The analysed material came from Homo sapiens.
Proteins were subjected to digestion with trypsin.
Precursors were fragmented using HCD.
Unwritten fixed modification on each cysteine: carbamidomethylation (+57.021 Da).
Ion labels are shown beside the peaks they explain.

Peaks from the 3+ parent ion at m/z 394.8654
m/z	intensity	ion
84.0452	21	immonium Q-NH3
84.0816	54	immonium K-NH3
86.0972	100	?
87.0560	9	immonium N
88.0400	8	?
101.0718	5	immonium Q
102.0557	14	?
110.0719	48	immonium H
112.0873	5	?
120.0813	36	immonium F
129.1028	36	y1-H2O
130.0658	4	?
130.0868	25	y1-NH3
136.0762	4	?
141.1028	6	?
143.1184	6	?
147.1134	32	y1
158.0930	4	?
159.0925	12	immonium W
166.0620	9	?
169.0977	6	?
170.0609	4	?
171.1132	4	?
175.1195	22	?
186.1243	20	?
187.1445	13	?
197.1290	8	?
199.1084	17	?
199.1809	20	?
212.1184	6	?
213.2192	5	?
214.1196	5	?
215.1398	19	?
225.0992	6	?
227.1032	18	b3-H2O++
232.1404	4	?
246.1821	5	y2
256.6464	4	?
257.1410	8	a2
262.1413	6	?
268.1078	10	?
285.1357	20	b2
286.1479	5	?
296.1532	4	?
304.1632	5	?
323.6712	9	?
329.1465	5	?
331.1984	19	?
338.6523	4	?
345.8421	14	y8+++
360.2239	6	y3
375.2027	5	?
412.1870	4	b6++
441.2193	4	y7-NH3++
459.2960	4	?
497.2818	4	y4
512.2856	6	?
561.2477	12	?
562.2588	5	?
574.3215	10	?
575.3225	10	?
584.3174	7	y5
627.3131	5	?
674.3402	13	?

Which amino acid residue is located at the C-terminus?
Residue: lysine (K).

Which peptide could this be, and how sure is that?
FHWQSHNVK, 99%